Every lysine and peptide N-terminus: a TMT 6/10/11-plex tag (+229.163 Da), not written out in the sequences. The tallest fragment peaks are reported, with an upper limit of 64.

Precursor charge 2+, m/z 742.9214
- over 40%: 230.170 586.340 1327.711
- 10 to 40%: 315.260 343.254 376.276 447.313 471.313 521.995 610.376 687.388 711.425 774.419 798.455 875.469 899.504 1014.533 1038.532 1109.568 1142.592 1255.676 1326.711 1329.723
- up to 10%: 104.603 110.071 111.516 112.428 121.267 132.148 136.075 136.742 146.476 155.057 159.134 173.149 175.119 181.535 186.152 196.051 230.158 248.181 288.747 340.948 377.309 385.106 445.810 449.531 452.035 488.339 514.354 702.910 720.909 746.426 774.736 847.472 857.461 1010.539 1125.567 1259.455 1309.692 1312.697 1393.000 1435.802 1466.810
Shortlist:
1) LQDTSTYAK [secure, 99%]
Formula: C60[13C]8H111N13[15N]2O21
Calculated mass: 1483.8288 Da
Error: -0.4 ppm
Cleavages seen: 8 of 8
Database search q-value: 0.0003
From protein: Desmoplakin (DSP, A0A8I3P212)
Taxon: Canis lupus
Observed mass: 1483.828 Da
Peak labels:
230.170,whole tag
586.340,b3
376.276,y1
899.504,y6
343.254,b1
315.260,a1
1142.592,y8
447.313,y2
610.376,y3
471.313,b2
798.455,y5
1109.568,b8
875.469,b6
1038.532,b7
687.388,b4
774.419,b5
1014.533,y7
711.425,y4
1010.539,a7
857.461,b6-H2O
136.075,immonium Y
746.426,a5
847.472,a6
1125.567,y8-NH3

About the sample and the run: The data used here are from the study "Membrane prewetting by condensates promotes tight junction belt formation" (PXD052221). The sample analysed here came from Canis lupus familiaris. Digestion protease: trypsin. Data were collected on Orbitrap Fusion Lumos.